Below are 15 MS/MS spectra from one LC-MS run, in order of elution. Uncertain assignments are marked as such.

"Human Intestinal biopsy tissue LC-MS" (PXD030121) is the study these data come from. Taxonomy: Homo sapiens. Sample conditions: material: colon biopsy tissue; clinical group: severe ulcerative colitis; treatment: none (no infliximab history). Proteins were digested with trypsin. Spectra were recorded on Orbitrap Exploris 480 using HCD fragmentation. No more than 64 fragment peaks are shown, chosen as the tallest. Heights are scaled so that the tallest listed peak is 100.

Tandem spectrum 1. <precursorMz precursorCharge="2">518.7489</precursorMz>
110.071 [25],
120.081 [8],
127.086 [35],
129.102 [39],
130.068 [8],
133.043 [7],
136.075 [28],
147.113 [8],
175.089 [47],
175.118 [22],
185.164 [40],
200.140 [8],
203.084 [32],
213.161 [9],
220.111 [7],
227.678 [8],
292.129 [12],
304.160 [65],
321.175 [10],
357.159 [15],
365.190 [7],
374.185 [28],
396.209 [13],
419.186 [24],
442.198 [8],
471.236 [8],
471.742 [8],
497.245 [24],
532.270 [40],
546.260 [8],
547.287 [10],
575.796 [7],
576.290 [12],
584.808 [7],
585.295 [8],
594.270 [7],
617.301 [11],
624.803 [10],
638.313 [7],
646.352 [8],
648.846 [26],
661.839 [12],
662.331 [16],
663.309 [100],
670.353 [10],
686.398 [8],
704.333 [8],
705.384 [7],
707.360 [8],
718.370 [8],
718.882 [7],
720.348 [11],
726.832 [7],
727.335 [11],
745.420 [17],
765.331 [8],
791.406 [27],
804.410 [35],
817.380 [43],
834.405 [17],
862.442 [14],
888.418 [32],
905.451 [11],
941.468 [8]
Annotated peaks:
  175.12 y1 +R
  304.16 y2 +E
  419.19 y3 +D
  532.27 y4 +I
  663.31 y5 +M
  834.41 y6 +K(+43.01)
  905.45 y7 +A
  203.08 b2 +MA
  374.19 b3 +K(+43.01)
  817.38 y6-17
  888.42 y7-17
  357.16 b3-17
  175.09 a2
Sequences that fit: {"MAK(+43.01)MIDER": "90%"}
Modifications: carbamylation on K3 | Molecular formula: C41H73N13O14S2 | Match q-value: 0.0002 | Source protein: Vinculin (VCL, P18206) | Residues: 171-178

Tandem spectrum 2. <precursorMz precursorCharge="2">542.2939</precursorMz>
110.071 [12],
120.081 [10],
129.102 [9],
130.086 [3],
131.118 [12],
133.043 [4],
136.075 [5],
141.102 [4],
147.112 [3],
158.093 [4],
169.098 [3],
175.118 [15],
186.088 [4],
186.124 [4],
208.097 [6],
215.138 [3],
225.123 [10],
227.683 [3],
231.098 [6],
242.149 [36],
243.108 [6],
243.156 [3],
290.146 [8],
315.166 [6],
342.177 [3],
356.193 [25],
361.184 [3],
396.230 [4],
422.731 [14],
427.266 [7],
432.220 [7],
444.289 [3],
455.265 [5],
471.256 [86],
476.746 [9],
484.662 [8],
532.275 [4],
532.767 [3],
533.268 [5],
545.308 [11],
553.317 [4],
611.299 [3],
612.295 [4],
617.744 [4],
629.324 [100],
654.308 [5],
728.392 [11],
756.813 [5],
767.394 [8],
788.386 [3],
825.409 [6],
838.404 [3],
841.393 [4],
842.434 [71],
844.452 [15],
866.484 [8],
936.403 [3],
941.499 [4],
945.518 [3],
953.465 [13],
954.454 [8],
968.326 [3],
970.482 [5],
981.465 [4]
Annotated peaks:
  175.12 y1 +R
  290.15 y2 +D
  532.28 y4 +LE
  629.32 y5 +P
  315.17 y5(2+)
  728.39 y6 +V
  842.43 y7 +N
  970.48 y8 +Q
  242.15 b2 +IQ
  356.19 b3 +N
  455.27 b4 +V
  158.09 y1-17
  612.30 y5-17
  825.41 y7-17
  953.47 y8-17
  476.75 y8-18(2+)
  225.12 b2-17
  427.27 a4
  243.11 internal QN
  342.18 internal QNV
Sequences that fit: {"IQNVPLEDR": "99%"}
Modifications: none | Molecular formula: C46H78N14O16 | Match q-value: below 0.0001 | Source protein: Heterogeneous nuclear ribonucleoprotein U (HNRNPU, Q00839) | Residues: 476-484

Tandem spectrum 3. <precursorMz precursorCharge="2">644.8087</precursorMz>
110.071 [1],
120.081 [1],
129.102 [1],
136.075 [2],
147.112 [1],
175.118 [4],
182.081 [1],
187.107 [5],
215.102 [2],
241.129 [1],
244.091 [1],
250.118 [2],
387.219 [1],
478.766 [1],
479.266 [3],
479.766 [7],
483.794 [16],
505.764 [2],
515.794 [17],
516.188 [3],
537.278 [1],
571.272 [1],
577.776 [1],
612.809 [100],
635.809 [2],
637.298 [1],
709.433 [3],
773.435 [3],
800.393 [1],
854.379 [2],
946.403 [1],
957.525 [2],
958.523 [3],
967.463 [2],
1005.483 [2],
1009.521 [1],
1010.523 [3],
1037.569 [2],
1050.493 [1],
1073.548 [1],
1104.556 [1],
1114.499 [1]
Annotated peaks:
  175.12 y1 +R
  773.44 y6
  387.22 y6(2+)
  515.79 y8(2+) +TR
  516.19 b4
  854.38 b7 +PQL
  967.46 b8 +L
  1114.50 b9 +M(+15.99)
  709.43 y6-64
  483.79 y8-64(2+)
  1050.49 b9-64
  612.81 precursor-64(2+)
  635.81 precursor-18(2+)
Sequences that fit: {"C(+39.99)DTRPQLLM(+15.99)R": "65%", "anything else": "35%"}

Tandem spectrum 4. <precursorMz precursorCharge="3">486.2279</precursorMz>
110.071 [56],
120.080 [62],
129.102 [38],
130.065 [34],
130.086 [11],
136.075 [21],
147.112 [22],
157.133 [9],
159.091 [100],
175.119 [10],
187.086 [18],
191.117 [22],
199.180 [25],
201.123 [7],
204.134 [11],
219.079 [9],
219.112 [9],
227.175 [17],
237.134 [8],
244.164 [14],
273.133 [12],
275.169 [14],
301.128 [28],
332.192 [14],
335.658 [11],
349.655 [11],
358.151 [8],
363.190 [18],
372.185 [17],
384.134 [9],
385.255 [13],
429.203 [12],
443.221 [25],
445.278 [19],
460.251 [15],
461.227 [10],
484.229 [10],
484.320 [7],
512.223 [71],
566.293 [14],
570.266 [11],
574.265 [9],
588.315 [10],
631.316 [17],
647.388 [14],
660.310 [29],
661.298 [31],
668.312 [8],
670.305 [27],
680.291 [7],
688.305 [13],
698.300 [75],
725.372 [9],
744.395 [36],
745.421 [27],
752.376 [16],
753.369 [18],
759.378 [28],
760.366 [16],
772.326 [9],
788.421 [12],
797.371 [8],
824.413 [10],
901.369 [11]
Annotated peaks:
  147.11 y1 +K
  204.13 y2 +G
  275.17 y3 +A
  460.25 y5 +AN
  660.31 y7 +S(-18.01)M
  759.38 y8 +V
  301.13 b2 +HY
  358.15 b3 +G
  512.22 b5 +PG
  698.30 b6 +W
  349.66 b6(2+)
  797.37 b7 +V
  129.10 y1-18
  130.09 y1-17
  372.19 y4-17
  443.22 y5-17
  574.27 y6-17
  570.27 y12-17(2+)
  680.29 b6-18
  273.13 a2
  484.23 a5
  670.31 a6
  110.07 H immonium
  136.08 Y immonium
  159.09 W immonium
Sequences that fit: {"HYGPGWVS(-18.01)MANAGK": "90%"}
Modifications: dehydration on S8 | Molecular formula: C66H93N19O17S | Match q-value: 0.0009 | Source protein: Peptidyl-prolyl cis-trans isomerase B (PPIB, P23284) | Residues: 132-145

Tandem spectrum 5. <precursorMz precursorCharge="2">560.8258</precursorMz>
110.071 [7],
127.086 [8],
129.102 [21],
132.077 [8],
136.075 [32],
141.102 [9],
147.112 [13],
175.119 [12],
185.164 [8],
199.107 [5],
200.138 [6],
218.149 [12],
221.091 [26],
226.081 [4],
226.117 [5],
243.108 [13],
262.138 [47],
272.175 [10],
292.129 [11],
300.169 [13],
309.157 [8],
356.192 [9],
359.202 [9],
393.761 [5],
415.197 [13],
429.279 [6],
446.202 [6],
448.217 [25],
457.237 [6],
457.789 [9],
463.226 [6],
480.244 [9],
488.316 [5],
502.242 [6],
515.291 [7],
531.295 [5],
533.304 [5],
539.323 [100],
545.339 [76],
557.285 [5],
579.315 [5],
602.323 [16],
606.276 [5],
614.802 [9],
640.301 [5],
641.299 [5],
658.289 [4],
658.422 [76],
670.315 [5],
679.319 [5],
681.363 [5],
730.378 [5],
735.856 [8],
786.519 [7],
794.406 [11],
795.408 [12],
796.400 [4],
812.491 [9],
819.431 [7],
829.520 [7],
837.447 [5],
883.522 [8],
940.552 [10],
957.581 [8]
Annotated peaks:
  175.12 y1 +R
  488.32 y4 +TVI
  545.34 y5 +G
  658.42 y6 +L
  829.52 y7 +K(+43.01)
  957.58 y9 +GA
  221.09 b2 +YG
  292.13 b3 +A
  463.23 b4 +K(+43.01)
  812.49 y7-17
  883.52 y8-17
  940.55 y9-17
  446.20 b4-17
  136.08 Y immonium
Sequences that fit: {"YGAK(+43.01)LGTVIR": "90%"}
Modifications: carbamylation on K4 | Molecular formula: C50H85N15O14 | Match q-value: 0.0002

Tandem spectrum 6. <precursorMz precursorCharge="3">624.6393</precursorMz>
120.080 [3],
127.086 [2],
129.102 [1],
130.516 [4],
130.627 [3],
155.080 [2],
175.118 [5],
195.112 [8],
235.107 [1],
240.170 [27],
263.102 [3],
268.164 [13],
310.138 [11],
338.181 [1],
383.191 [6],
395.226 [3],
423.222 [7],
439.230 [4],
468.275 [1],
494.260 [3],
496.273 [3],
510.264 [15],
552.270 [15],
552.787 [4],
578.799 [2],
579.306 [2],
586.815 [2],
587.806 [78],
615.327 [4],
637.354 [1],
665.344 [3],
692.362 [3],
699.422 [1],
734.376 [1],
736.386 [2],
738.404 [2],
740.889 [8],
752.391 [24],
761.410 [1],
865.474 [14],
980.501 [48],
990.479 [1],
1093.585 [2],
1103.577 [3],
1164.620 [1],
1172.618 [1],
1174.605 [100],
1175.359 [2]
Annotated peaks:
  175.12 y1 +R
  761.41 y6
  1172.62 y10
  586.82 y10(2+)
  692.36 y12(2+) +PN
  740.89 y13(2+) +P
  494.26 y13(3+)
  263.10 b2 +FD
  235.11 a2
  120.08 F immonium
Sequences that fit: {"FDEPPNPTNVEESLKR": "85%", "anything else": "15%"}
Modifications: none | Molecular formula: C81H126N22O29 | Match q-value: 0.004 | Source protein: Tropomodulin-3 (TMOD3, Q9NYL9) | Residues: 177-192

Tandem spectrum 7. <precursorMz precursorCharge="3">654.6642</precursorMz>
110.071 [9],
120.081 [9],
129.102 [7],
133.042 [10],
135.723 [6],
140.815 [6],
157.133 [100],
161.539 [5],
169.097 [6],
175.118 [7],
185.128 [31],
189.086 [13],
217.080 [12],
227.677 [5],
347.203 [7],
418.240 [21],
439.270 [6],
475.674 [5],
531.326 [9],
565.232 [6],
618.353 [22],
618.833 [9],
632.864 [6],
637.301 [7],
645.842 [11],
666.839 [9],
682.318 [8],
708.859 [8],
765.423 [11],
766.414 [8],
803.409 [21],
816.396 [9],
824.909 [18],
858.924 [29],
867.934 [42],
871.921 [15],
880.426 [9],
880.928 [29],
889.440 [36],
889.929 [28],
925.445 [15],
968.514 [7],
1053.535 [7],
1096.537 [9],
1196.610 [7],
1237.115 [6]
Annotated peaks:
  175.12 y1 +R
  347.20 y3 +AT
  418.24 y4 +A
  531.33 y5 +L
  618.35 y6 +S
  765.42 y7 +F
  925.45 y8 +C(+57.02)
  1096.54 y9 +K(+43.01)
  666.84 y11(2+) +HV
  824.91 y14(2+) +TNT
  889.44 y15(2+) +E
  185.13 b2 +AL
  708.86 y12-17(2+)
  816.40 y14-17(2+)
  880.43 y15-18(2+)
  880.93 y15-17(2+)
  157.13 a2
  110.07 H immonium
  120.08 F immonium
  133.04 C(cam) immonium
Sequences that fit: {"ALETNTHVK(+43.01)C(+57.02)FSLAATR": "85%", "anything else": "15%"}
Modifications: carbamylation on K9 and carbamidomethylation on C10 | Molecular formula: C83H136N26O27S | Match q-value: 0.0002 | Source protein: Tropomodulin-3 (TMOD3, Q9NYL9) | Residues: 222-238

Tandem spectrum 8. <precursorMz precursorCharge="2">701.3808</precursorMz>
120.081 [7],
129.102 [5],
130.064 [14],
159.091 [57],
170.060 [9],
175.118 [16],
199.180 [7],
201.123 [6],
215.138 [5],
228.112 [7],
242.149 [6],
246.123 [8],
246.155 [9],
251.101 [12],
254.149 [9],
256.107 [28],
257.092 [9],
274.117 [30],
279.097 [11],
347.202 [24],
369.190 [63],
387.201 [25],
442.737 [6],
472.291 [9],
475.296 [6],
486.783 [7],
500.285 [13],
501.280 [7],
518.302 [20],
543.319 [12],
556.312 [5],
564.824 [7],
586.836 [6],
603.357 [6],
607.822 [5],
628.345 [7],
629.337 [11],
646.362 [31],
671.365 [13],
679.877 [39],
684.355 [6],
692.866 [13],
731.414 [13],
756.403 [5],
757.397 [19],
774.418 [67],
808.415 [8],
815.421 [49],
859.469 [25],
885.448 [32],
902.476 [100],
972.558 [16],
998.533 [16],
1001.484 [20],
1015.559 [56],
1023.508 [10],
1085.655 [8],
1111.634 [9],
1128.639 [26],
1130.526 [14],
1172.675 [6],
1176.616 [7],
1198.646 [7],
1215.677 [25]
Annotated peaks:
  175.12 y1 +R
  246.16 y2 +A
  347.20 y3 +T
  518.30 y4 +K(+43.01)
  646.36 y5 +Q
  774.42 y6 +Q
  902.48 y7 +Q
  1015.56 y8 +L
  1128.64 y9 +L
  564.82 y9(2+)
  1215.68 y10 +S
  274.12 b2 +WS
  387.20 b3 +L
  500.29 b4 +L
  628.35 b5 +Q
  756.40 b6 +Q
  501.28 y4-17
  629.34 y5-17
  757.40 y6-17
  885.45 y7-17
  442.74 y7-18(2+)
  998.53 y8-17
  556.31 y9-17(2+)
  1198.65 y10-17
  256.11 b2-18
  369.19 b3-18
  246.12 a2
  472.29 a4
  692.87 precursor-17(2+)
  201.12 internal SL
  242.15 internal LQ
  159.09 W immonium
Sequences that fit: {"WSLLQQQK(+43.01)TAR": "90%"}
Modifications: carbamylation on K8 | Molecular formula: C61H100N20O18 | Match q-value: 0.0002 | Source protein: Keratin, type II cytoskeletal 8 (KRT8, P05787) | Residues: 123-133

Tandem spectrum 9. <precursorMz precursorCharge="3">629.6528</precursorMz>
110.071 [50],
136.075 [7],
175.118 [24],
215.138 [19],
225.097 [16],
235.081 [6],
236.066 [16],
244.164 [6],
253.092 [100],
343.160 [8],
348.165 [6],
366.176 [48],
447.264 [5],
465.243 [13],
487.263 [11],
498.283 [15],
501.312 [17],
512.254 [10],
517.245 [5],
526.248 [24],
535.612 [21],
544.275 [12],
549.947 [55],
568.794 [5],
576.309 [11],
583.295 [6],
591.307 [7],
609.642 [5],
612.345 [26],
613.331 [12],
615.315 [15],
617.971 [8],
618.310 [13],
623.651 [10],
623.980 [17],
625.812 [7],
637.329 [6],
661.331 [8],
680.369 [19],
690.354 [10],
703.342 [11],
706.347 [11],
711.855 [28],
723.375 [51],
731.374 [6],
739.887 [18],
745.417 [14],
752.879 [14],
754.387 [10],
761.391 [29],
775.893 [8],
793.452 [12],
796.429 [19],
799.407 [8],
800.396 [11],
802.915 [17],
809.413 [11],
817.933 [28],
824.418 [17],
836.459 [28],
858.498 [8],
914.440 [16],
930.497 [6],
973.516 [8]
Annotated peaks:
  175.12 y1 +R
  447.26 y3 +TK(+43.01)
  576.31 y4 +E
  723.38 y5 +F
  836.46 y6 +L
  973.52 y7 +H
  487.26 y7(2+)
  625.81 y9(2+) +YN
  661.33 y10(2+) +A
  711.86 y11(2+) +T
  761.39 y12(2+) +V
  817.93 y13(2+) +L
  591.31 y14(3+) +H
  253.09 b2 +DH
  366.18 b3 +L
  465.24 b4 +V
  637.33 b6 +TA
  800.40 b7 +Y
  914.44 b8 +N
  526.25 b9(2+) +H
  706.35 y5-17
  703.34 y11-17(2+)
  752.88 y12-17(2+)
  809.41 y13-17(2+)
  235.08 b2-18
  348.17 b3-18
  517.25 b9-18(2+)
  225.10 a2
  623.65 precursor-18(3+)
  623.98 precursor-17(3+)
  110.07 H immonium
  136.08 Y immonium
Sequences that fit: {"DHLVTAYNHLFETK(+43.01)R": "85%", "anything else": "15%"}
Modifications: carbamylation on K14 | Molecular formula: C84H127N25O25 | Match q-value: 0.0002 | Source protein: Peptidyl-prolyl cis-trans isomerase FKBP3 (FKBP3, Q00688) | Residues: 57-71

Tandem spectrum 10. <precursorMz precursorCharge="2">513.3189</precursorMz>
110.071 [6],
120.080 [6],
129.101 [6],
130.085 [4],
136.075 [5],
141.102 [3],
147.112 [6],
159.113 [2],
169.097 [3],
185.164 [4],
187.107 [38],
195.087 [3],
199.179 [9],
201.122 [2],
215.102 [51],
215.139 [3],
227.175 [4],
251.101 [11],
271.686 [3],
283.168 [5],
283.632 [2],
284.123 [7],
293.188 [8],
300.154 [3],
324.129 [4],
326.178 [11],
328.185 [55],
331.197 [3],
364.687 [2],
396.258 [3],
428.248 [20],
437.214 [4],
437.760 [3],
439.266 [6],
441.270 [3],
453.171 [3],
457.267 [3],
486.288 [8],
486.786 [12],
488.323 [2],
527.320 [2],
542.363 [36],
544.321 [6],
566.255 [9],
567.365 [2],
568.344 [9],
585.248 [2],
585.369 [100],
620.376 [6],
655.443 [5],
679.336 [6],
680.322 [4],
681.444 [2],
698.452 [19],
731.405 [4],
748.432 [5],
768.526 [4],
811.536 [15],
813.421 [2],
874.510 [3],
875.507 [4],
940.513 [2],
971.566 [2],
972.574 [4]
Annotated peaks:
  147.11 y1 +K
  585.37 y5
  293.19 y5(2+)
  698.45 y6 +I
  811.54 y7 +L
  215.10 b2 +DV
  328.19 b3 +L
  441.27 b4 +I
  129.10 y1-18
  130.09 y1-17
  568.34 y5-17
  748.43 b7-18
  187.11 a2
  199.18 internal LI-28
  227.18 internal LI
  326.18 internal PGK(+43.01)
  439.27 internal IPGK(+43.01)
Sequences that fit: {"DVLIPGK(+43.01)LK": "90%"}
Modifications: carbamylation on K7 | Molecular formula: C47H84N12O13 | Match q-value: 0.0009 | Source protein: Endoplasmic reticulum resident protein 44 (ERP44, Q9BS26) | Residues: 337-345

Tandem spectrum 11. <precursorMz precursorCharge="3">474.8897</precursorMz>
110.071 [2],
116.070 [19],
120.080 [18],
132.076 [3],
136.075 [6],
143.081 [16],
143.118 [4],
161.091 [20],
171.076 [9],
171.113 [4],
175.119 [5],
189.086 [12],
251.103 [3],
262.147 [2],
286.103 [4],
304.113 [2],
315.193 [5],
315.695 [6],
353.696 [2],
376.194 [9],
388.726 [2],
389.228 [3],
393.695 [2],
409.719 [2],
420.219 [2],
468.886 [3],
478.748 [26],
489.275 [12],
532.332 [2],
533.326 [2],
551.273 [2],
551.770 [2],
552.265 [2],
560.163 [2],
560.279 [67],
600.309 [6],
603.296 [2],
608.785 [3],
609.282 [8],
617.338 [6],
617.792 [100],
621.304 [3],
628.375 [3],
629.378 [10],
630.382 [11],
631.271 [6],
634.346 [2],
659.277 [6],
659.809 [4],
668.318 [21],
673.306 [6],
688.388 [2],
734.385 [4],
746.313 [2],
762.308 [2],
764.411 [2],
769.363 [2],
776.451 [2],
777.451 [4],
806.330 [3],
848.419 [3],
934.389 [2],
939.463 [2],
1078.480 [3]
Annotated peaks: none
Sequences that fit: none found

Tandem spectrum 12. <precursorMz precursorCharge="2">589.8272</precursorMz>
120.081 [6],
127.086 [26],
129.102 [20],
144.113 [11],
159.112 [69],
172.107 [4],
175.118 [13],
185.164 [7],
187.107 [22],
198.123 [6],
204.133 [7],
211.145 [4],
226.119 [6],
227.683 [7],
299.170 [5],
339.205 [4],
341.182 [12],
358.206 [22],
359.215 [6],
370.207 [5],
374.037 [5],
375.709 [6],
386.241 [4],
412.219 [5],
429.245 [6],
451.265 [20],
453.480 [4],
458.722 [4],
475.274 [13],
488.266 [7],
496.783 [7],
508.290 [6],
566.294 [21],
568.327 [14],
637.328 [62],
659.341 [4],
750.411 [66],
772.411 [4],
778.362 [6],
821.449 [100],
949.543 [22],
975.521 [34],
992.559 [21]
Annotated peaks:
  175.12 y1 +R
  451.27 y3 +YI
  566.29 y4 +D
  637.33 y5 +A
  750.41 y6 +L
  375.71 y6(2+)
  821.45 y7 +A
  496.78 y8(2+) +K(+43.01)
  187.11 b2 +SV
  358.21 b3 +K(+43.01)
  429.25 b4 +A
  975.52 y8-17
  488.27 y8-17(2+)
  341.18 b3-17
  412.22 b4-17
  159.11 a2
Sequences that fit: {"SVK(+43.01)ALADYIR": "85%", "anything else": "15%"}
Modifications: carbamylation on K3 | Molecular formula: C52H87N15O16 | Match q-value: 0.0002 | Source protein: Endoplasmic reticulum resident protein 44 (ERP44, Q9BS26) | Residues: 128-137

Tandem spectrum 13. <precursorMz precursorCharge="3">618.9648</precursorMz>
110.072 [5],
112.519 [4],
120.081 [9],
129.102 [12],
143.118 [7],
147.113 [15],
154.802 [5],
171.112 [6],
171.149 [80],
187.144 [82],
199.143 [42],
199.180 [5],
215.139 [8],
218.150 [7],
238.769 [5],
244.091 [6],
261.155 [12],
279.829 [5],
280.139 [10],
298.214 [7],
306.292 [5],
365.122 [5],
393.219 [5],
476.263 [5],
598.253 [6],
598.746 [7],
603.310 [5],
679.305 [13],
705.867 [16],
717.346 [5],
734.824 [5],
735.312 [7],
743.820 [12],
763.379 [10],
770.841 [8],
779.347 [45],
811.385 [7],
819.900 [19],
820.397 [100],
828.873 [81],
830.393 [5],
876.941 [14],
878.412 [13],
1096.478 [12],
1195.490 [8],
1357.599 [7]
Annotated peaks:
  147.11 y1 +K
  261.16 y2 +N
  717.35 y6
  1096.48 y9 +D(+21.98)EI
  1357.60 y11 +NF
  679.31 y11(2+)
  743.82 y12(2+) +E
  779.35 y13(2+) +A
  828.87 y14(2+) +V
  878.41 y15(2+) +V
  199.14 b2 +VV
  298.21 b3 +V
  129.10 y1-18
  734.82 y12-18(2+)
  735.31 y12-17(2+)
  770.84 y13-17(2+)
  171.15 a2
  143.12 internal VA-28
  171.11 internal VA
  244.09 internal EN
  120.08 F immonium
Sequences that fit: {"VVVAENFDEIVNNENK, carrying a sodium ion in place of a proton (+21.982 Da) at an undetermined site": "90%"}
Source protein: Protein disulfide-isomerase A3 (PDIA3, P30101) | Residues: 380-395

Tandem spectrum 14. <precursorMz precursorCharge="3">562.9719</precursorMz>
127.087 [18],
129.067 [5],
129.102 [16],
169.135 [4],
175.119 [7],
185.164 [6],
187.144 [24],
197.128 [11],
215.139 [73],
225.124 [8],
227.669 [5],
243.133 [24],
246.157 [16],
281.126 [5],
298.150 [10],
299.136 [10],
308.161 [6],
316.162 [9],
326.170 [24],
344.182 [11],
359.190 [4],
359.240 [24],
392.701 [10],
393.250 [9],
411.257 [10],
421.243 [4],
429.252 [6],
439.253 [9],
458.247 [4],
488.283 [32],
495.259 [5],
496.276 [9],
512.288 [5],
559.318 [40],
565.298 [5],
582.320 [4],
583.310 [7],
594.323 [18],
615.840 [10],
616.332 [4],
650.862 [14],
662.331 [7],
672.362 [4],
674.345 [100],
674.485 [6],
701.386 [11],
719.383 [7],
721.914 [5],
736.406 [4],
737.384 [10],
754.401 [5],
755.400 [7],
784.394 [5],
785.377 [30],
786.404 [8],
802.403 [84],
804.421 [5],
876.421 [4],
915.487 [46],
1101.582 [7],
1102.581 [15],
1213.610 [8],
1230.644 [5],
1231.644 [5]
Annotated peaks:
  175.12 y1 +R
  246.16 y2 +A
  359.24 y3 +I
  488.28 y4 +E
  559.32 y5 +A
  674.35 y6 +D
  802.40 y7 +Q
  915.49 y8 +L
  458.25 y8(2+)
  1230.64 y11 +GSK(+43.01)
  672.36 y12(2+) +I
  243.13 b2 +EL
  344.18 b3 +T
  784.39 y7-18
  785.38 y7-17
  392.70 y7-18(2+)
  1213.61 y11-17
  225.12 b2-18
  326.17 b3-18
  439.25 b4-18
  496.28 b5-18
  583.31 b6-18
  754.40 b7-18
  755.40 b7-17
  215.14 a2
  298.15 internal GSK(+43.01)-18
  316.16 internal GSK(+43.01)
  359.19 internal TIGS
  1231.64 y11 M+1
Sequences that fit: {"ELTIGSK(+43.01)LQDAEIAR": "90%"}
Modifications: carbamylation on K7 | Molecular formula: C71H123N21O26 | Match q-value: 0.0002 | Source protein: Protein S100-A6 (S100A6, P06703) | Residues: 41-55

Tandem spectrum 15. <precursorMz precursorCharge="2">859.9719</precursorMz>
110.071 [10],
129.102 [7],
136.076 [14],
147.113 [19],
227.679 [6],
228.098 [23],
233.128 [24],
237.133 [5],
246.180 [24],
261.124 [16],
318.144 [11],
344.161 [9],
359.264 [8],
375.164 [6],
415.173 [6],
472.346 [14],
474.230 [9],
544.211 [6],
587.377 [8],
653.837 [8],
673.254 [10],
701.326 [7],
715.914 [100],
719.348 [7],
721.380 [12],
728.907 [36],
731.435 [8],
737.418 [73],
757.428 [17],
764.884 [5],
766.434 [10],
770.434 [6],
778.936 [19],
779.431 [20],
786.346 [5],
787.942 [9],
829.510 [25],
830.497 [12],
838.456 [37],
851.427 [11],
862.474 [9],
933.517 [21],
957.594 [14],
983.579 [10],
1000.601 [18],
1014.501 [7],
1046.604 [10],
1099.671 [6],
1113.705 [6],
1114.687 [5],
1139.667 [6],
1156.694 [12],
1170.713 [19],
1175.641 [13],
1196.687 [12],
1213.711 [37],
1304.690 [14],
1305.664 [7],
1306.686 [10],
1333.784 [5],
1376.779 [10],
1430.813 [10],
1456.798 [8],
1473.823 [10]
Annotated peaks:
  147.11 y1 +K
  246.18 y2 +V
  359.26 y3 +I
  472.35 y4 +L
  587.38 y5 +D
  829.51 y7 +LE
  1000.60 y8 +K(+43.01)
  1099.67 y9 +V
  1156.69 y10 +G
  1213.71 y11 +G
  1376.78 y12 +Y
  1473.82 y13 +P
  737.42 y13(2+)
  787.94 y14(2+) +T
  129.10 y1-18
  983.58 y8-17
  1139.67 y10-17
  1196.69 y11-17
  1456.80 y13-17
  728.91 y13-17(2+)
  778.94 y14-18(2+)
  779.43 y14-17(2+)
  228.10 b3-18
  701.33 b8-18
  233.13 internal PY-28
  261.12 internal PY
  318.14 internal PYG
  375.16 internal PYGG
  474.23 internal PYGGV
  136.08 Y immonium
Sequences that fit: {"GSTPYGGVK(+43.01)LEDLIVK": "90%"}
Modifications: carbamylation on K9 | Molecular formula: C77H127N19O25 | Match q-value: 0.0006 | Source protein: Acetyl-CoA acetyltransferase, mitochondrial (ACAT1, P24752) | Residues: 166-181